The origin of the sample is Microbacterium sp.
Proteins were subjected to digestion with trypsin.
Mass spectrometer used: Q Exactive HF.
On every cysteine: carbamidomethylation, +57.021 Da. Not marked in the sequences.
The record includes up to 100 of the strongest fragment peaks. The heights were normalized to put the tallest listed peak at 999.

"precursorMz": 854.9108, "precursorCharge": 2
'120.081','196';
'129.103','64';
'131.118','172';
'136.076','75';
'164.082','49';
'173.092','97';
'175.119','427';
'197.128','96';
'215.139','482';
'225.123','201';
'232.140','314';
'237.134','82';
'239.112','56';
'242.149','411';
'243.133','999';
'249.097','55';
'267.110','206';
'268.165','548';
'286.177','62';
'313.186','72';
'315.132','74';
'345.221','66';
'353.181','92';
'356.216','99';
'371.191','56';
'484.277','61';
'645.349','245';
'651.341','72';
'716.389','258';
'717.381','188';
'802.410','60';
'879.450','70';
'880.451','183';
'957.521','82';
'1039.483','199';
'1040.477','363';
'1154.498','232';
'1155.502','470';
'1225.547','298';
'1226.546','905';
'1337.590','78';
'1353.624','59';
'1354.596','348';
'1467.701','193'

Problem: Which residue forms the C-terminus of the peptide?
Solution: The residue is arginine (R).

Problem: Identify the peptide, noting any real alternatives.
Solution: IELQADCYAGGWLGR (confidence 0.99)

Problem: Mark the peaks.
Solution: 243.13: b2 | 215.14: a2 | 175.12: y1 | 242.15: int. LQ | 232.14: y2 | 1225.55: y11 | 716.39: y7 | 645.35: y6 | 1154.50: y10 | 225.12: b2-H2O | 1039.48: y9 | 356.22: b3 | 353.18: int. ELQ-H2O | 136.08: immonium Y | 315.13: int. QAD | 313.19: int. LQA | 879.45: y8 | 345.22: y3 | 484.28: b4 | 1353.62: y12 | 371.19: int. ELQ